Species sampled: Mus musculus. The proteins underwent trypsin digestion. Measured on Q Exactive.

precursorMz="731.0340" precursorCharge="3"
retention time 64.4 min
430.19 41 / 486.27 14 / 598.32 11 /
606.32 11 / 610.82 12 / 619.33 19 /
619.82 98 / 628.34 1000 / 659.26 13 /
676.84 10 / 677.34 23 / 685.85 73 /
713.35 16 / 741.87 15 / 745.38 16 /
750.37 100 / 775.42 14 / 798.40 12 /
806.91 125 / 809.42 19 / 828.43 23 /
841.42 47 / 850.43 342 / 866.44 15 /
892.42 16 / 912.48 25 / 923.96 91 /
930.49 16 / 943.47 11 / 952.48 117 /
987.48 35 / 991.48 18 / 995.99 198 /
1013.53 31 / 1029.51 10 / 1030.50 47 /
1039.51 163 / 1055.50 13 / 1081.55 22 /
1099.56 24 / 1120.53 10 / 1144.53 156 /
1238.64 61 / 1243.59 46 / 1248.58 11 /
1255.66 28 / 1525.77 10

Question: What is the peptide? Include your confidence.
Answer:
- LSSGFSLEDPQTHANRIYR | very high

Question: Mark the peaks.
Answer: 628.34 y10^2; 850.43 y14^2; 995.99 y17^2; 1039.51 y18^2; 806.91 y13^2; 952.48 y16^2; 750.37 y12^2; 619.82 y10-NH3^2; 923.96 y15^2; 685.85 y11^2; 1238.64 y10-NH3; 841.42 y14-H2O^2; 1030.50 y18-H2O^2; 987.48 y17-NH3^2; 1013.53 y8-NH3; 1255.66 y10; 912.48 y7-NH3; 677.34 y11-NH3^2; 619.33 y10-H2O^2; 775.42 y6-NH3; 798.40 y13-NH3^2; 943.47 y16-H2O^2; 676.84 y11-H2O^2

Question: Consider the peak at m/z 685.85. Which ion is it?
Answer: The m/z 685.85 peak is y11^2, meaning the last 11 residues (DPQTHANRIYR), charge 2+.

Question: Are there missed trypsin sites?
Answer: Yes: after R16 (1 in all).